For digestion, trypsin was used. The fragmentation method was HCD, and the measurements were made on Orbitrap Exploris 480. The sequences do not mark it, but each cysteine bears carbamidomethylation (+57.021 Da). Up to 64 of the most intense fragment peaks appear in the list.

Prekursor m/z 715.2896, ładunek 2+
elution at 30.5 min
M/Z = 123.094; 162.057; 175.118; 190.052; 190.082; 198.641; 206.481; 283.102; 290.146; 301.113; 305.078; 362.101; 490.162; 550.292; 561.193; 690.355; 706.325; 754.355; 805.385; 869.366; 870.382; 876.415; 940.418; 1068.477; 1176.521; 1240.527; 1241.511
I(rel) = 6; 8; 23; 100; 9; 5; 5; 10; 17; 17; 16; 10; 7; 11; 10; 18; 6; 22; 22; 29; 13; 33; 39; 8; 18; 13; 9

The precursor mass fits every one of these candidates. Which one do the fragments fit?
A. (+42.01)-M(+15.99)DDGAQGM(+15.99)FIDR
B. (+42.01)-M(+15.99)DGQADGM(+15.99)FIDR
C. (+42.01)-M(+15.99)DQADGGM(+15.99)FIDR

B, which is (+42.01)-M(+15.99)DGQADGM(+15.99)FIDR. Compare the matched b and y ions: 7 for A, 13 for B and 7 for C.

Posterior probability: 0.99
Annotated peaks:
162.057: a1
175.118: y1
190.052: b1
290.146: y2
301.113: DGQ internal
305.078: b2
362.101: b3
490.162: b4
550.292: y4
561.193: b5
690.355: y6-CH4SO
754.355: y6
805.385: y7-CH4SO
869.366: y7
876.415: y8-CH4SO
940.418: y8
1068.477: y9
1176.521: y11-CH4SO
1240.527: y11